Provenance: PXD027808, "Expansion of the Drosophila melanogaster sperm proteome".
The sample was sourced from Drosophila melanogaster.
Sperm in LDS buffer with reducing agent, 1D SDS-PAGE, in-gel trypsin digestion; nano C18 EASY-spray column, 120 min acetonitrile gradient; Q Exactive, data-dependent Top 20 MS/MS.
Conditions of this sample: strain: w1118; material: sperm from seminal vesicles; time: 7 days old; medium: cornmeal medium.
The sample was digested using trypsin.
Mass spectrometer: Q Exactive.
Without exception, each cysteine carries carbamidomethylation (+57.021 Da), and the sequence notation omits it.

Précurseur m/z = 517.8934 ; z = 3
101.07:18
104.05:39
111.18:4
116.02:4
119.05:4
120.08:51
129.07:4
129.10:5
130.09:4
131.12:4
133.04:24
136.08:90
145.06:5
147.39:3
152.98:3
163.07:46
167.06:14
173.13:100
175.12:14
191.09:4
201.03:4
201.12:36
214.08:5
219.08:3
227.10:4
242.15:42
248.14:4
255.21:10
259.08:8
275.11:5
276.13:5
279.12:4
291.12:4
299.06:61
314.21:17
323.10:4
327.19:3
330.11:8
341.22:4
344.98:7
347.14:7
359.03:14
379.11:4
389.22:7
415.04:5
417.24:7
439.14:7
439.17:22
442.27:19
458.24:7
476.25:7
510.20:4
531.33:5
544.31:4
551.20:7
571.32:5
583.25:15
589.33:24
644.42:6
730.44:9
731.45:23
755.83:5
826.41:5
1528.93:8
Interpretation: TVIQFMYQM(+15.99)ACSG
ID confidence: 70%
Could also be: TVIQFM(+15.99)YQMACSG, probability 30%
From protein: Cytosol aminopeptidase (loopin-1, Q7K2S9); Residues: 514-526
Fragment assignments (top candidate): 163.07 -> y2 | 323.10 -> y3 | 201.12 -> b2 | 314.21 -> b3 | 442.27 -> b4 | 589.33 -> b5 | 145.06 -> y2-H2O | 571.32 -> b5-H2O | 173.13 -> a2 | 191.09 -> M(+15.99)A-CO internal | 219.08 -> M(+15.99)A internal | 242.15 -> IQ internal | 248.14 -> QF-CO internal | 276.13 -> QF internal | 279.12 -> FM internal | 341.22 -> VIQ internal | 347.14 -> QM(+15.99)A internal | 379.11 -> M(+15.99)AC internal | 389.22 -> IQF internal | 439.17 -> YQM(+15.99) internal | 101.07 -> imm. Q | 104.05 -> imm. M | 120.08 -> imm. F | 133.04 -> imm. C(cam) | 136.08 -> imm. Y